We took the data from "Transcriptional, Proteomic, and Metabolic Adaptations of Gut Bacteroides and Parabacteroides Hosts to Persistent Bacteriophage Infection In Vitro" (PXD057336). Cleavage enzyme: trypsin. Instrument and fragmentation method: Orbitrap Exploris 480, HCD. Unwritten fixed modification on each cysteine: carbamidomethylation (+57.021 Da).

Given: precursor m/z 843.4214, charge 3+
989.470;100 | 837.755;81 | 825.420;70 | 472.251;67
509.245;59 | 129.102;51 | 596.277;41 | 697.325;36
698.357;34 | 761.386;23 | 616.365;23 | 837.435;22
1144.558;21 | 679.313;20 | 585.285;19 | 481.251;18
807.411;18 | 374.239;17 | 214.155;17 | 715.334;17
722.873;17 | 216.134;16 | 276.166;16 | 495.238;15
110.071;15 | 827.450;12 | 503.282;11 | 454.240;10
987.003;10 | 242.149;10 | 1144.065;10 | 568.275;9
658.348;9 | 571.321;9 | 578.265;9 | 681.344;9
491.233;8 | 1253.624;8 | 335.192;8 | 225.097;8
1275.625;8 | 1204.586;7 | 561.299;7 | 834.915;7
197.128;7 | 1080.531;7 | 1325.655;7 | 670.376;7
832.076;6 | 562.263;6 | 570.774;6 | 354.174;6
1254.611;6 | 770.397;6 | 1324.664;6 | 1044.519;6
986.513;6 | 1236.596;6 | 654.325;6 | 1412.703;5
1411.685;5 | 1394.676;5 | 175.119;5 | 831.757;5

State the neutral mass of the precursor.
Applying (m/z − 1.00728) × 3 yields 2527.242 Da.

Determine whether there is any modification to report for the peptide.
The answer is no.

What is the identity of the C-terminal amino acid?
R (arginine).

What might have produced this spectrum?
QLEADNRQQGIASKPMAEVGETR
Reliability: near certain
Alternatives: -

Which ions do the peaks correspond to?
y1+: 175.12
y2+: 276.17
y5+: 561.30
y7+: 761.39
y9+: 989.47
y9++: 495.24
y11+: 1204.59
y12+: 1275.63
y18++: 986.51
y21++: 1144.07
b2+: 242.15
b10++: 570.77
b11+: 1253.62
b12+: 1324.66
b13+: 1411.69
b14++: 770.40
b10-NH3++: 562.26
b11-NH3+: 1236.60
b12-NH3++: 654.33
b13-NH3+: 1394.68
a2+: 214.16
p-H2O+++: 837.44
p-NH3+++: 837.76
y21++ isotope: 1144.56

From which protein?
DNA mismatch repair protein MutS (mutS_5, A0A6N2WWG2, Bacteroides intestinalis), residues 801 to 823 (other genes whose proteins hold it: 1).

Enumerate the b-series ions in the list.
b2, b10, b11, b12, b13 and b14.

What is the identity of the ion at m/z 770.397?
The annotation at m/z 770.397 is b14++, which stands for the first 14 residues (QLEADNRQQGIASK), charge 2+.

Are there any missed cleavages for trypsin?
1 left uncut: after R7.